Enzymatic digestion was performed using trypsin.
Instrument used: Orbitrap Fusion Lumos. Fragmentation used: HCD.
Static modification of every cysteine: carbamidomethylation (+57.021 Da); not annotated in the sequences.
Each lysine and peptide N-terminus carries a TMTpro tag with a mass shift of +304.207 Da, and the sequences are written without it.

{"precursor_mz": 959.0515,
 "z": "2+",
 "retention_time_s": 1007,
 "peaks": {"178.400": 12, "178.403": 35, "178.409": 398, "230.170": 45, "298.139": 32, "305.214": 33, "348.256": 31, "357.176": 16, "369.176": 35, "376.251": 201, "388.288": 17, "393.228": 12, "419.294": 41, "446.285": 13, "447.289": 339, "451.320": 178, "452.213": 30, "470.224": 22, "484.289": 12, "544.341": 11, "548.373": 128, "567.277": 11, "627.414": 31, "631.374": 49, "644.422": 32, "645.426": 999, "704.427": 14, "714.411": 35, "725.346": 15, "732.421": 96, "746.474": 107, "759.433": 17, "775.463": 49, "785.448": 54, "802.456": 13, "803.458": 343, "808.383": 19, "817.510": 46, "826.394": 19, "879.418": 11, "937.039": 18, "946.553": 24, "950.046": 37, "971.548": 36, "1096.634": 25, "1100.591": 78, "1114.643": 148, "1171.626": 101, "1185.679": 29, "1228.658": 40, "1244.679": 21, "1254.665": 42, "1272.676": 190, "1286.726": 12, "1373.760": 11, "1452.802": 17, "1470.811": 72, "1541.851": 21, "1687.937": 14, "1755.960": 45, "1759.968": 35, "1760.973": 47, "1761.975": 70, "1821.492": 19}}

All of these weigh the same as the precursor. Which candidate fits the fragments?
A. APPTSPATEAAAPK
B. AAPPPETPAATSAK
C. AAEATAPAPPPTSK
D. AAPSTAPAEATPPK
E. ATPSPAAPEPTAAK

D = AAPSTAPAEATPPK.

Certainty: 0.99
Interpreted peaks:
298.139  PAE internal
305.214  cleaved tag
348.256  a1
357.176  APST internal
369.176  APAE internal
376.251  b1
419.294  a2
447.289  b2
451.320  y1
470.224  PAEAT internal
544.341  b3
548.373  y2
567.277  PAEATP internal
627.414  y3-H2O
631.374  b4
645.426  y3
704.427  a5
714.411  b5-H2O
732.421  b5
746.474  y4
775.463  a6
785.448  b6-H2O
803.458  b6
817.510  y5
946.553  y6
950.046  precursor-H2O++
971.548  b8
1096.634  y8-H2O
1100.591  b9
1114.643  y8
1171.626  b10
1185.679  y9
1244.679  a11
1254.665  b11-H2O
1272.676  b11
1286.726  y10
1373.760  y11
1452.802  y12-H2O
1470.811  y12
1541.851  y13